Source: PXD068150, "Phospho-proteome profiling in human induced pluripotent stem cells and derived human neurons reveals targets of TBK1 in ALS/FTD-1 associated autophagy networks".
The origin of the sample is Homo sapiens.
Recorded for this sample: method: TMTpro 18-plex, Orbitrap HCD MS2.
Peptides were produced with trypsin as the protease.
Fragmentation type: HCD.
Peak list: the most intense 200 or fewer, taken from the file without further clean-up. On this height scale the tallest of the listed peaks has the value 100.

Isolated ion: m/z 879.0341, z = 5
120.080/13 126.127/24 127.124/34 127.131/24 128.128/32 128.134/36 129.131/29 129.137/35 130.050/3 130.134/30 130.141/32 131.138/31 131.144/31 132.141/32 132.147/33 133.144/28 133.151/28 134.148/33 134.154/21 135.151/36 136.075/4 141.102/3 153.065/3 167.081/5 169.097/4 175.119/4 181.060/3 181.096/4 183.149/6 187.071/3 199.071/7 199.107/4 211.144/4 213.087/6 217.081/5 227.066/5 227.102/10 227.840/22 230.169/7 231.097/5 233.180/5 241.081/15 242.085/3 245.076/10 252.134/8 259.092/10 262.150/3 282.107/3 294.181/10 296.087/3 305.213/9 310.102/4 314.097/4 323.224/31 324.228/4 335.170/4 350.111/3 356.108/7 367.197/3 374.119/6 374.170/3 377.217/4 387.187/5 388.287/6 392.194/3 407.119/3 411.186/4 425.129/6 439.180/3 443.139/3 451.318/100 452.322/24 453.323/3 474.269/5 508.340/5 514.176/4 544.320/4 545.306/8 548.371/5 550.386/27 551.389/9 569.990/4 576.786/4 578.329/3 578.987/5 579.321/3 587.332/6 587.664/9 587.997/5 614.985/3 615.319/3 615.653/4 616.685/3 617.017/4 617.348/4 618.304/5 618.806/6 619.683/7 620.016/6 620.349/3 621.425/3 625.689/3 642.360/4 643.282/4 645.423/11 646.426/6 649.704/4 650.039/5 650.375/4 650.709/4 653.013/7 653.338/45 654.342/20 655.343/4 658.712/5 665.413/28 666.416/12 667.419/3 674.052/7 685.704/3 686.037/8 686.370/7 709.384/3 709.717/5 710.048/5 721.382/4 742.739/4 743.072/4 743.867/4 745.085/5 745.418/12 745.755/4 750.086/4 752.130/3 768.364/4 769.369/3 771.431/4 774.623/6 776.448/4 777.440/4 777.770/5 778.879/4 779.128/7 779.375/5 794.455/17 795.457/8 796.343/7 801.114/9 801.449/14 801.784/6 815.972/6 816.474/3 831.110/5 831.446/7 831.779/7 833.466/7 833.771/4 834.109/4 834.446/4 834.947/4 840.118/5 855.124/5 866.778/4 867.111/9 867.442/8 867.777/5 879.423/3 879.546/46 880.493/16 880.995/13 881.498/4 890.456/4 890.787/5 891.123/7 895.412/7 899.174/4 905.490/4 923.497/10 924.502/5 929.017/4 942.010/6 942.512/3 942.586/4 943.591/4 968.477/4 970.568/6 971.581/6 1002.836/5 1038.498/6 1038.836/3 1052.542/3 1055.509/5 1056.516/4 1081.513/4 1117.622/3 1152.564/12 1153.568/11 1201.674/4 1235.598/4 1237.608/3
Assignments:
175.119 → y1
262.150 → y2
653.338 → y5
768.364 → y6
968.477 → y8
1055.509 → y9
1152.564 → y10
576.786 → y10++
833.466 → b5
815.972 → b9++
544.320 → b9+++
587.332 → b10+++
929.017 → b11++
619.683 → b11+++
833.771 → b17+++
392.194 → y3-NH3
1235.598 → y11-H3PO4
618.304 → y11-H3PO4++
120.080 → imm F
305.213 → intact tag
126.127 → reporter
127.124 → reporter
127.131 → reporter
128.128 → reporter
128.134 → reporter
129.131 → reporter
129.137 → reporter
130.134 → reporter
130.141 → reporter
131.138 → reporter
131.144 → reporter
132.141 → reporter
132.147 → reporter
133.144 → reporter
133.151 → reporter
134.148 → reporter
134.154 → reporter
135.151 → reporter
587.664 → b10+++ isotope
587.997 → b10+++ 2nd isotope
618.806 → y11-H3PO4++ isotope
620.016 → b11+++ isotope
620.349 → b11+++ 2nd isotope
654.342 → y5 isotope
655.343 → y5 2nd isotope
769.369 → y6 isotope
816.474 → b9++ isotope
834.109 → b17+++ isotope
834.446 → b17+++ 2nd isotope
1056.516 → y9 isotope
1153.568 → y10 isotope
Top candidate: [TMTpro]-ESQLAHIK[TMTpro]DEPPPLS[Phospho]PAPLT[Phospho]PAT[Phospho]PSSLDPFFSR
Reliability: medium, 70%
Measured neutral mass: 4390.134 Da